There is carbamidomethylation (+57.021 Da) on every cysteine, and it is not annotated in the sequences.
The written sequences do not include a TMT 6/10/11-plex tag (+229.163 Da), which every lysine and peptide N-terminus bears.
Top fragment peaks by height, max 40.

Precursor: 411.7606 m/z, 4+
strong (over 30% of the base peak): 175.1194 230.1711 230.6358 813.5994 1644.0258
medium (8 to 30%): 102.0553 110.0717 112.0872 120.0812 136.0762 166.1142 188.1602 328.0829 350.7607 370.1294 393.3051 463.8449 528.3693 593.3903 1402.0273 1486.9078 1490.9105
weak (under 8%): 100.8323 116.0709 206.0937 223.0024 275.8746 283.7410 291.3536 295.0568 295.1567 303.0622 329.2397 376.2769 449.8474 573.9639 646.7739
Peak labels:
102.0553,E immonium
112.0872,R-NH3 immonium
166.1142,y2²⁺
175.1194,y1
230.1711,tag ion
230.6358,y3²⁺
295.1567,y4²⁺
350.7607,b2²⁺
463.8449,b4²⁺
528.3693,b5²⁺
813.5994,b3
1644.0258,precursor
Peptide call: LKLLEEERR
Certainty: 99%
Could also be: none in contention
Molecular formula: C67[13C]8H132N18[15N]2O20
Calculated monoisotopic mass: 1643.0136 Da
Cleavages seen: 7 of 8
Organism: Homo sapiens
Observed mass: 1643.013 Da

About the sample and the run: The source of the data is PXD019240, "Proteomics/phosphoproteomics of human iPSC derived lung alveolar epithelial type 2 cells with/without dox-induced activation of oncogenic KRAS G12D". Sample: Homo sapiens. Experimental condition: strain: iPSC line with NKX2-1 GFP and SFTPC tdTomato reporters; material: iPSC-derived alveolar epithelial type 2 cells; genotype: doxycycline-inducible KRAS G12D in AAVS1; extract: whole proteome; tmt mix: doxycycline vs vehicle. Enzymatic digestion was performed using trypsin. Run on Q Exactive HF-X. Charge deconvolution was applied to those fragments whose charge was readable.